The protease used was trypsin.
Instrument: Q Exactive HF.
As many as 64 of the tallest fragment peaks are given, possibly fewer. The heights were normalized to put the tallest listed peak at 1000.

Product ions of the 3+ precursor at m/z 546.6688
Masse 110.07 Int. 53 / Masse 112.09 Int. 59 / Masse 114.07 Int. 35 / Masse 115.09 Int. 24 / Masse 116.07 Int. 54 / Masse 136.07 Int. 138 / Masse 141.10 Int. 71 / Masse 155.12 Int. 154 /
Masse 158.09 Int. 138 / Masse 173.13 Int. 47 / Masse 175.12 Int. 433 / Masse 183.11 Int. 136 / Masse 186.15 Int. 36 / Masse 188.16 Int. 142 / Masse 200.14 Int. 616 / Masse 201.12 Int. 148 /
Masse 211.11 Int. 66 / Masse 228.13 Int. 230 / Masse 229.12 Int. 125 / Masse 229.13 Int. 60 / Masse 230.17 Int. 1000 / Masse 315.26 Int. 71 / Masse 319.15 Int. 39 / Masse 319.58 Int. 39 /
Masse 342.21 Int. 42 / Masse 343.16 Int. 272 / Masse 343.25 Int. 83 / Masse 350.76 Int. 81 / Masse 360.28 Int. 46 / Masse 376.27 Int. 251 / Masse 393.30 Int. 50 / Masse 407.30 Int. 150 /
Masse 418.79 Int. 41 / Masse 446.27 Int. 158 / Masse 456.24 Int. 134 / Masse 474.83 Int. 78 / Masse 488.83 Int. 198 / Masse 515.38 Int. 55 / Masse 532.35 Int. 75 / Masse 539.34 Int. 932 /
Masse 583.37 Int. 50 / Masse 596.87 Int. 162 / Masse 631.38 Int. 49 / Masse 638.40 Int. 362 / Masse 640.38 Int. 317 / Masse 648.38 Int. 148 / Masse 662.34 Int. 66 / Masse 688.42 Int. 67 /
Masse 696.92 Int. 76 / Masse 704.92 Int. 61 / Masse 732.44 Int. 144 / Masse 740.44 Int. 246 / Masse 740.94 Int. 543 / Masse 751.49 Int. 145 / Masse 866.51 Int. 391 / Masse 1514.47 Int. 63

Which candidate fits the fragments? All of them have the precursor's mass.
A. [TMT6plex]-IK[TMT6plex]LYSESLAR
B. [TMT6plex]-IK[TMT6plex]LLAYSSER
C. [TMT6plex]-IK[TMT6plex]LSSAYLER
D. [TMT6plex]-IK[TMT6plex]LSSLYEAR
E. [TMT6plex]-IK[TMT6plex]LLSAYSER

A, which is [TMT6plex]-IK[TMT6plex]LYSESLAR.

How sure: firm
Interpreted peaks: y1 +R 175.12, y4 +SLA 446.27, y6 +SE 662.34, y9^2 +K[TMT6plex]LY 648.38, b1 +[TMT6plex]-I 343.25, b2^2 +K[TMT6plex] 350.76, b3^2 +L 407.30, b4^2 +Y 488.83, b5^2 +S 532.35, b6^2 +E 596.87, b7^2 +S 640.38, b8^2 +L 696.92, b9^2 +A 732.44, y1-NH3 158.09, y2-NH3 229.13, y3-NH3 342.21, b7-H2O^2 631.38, a1 315.26, R-NH3 immonium 112.09, Y immonium 136.07, intact tag 230.17